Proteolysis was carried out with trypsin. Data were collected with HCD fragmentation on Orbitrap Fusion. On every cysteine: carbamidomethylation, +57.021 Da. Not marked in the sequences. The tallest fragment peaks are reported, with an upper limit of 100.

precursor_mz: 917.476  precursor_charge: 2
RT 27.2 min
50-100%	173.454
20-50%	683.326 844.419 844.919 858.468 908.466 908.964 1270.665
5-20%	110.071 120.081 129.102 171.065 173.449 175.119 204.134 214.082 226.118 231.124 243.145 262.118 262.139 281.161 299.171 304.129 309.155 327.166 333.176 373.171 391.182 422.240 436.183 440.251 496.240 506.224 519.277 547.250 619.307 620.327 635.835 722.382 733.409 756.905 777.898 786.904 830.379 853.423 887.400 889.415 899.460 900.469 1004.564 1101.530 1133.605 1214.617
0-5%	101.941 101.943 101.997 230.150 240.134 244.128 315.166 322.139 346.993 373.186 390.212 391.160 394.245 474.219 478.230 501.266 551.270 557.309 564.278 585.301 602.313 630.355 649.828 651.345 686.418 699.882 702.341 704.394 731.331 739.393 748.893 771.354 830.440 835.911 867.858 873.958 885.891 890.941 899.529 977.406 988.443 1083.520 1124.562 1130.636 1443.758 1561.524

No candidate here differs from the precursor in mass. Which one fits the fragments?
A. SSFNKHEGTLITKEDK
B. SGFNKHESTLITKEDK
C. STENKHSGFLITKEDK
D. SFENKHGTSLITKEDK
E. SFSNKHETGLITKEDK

Best fit: A

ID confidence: 99%
Peaks accounted for: y2 262.139, y3 391.182, y4 519.277, y5 620.327, y6 733.409, y9 1004.564, y10 1133.605, y11 1270.665, y11++ 635.835, y12++ 699.882, y13++ 756.905, y14++ 830.440, y15++ 873.958, b3 322.139, b4 436.183, b5 564.278, b7 830.379, b8 887.400, b9 988.443, b10 1101.530, b10++ 551.270, b11 1214.617, b13 1443.758, b13++ 722.382, b14++ 786.904, b15++ 844.419, y1-H2O 129.102, y2-H2O 244.128, y3-H2O 373.171, y4-H2O 501.266, y5-H2O 602.313, b3-H2O 304.129, b5-NH3 547.250, b6-H2O 683.326, b10-H2O 1083.520, b12-NH3++ 649.828, b14-H2O++ 777.898, b15-NH3++ 835.911, prec-H2O++ 908.466, prec-NH3++ 908.964, int. TK 230.150, int. NK 243.145, int. FN 262.118, int. FNK 390.212, int. TKED 474.219, imm(H) 110.071, imm(F) 120.081, b15++ isotope 844.919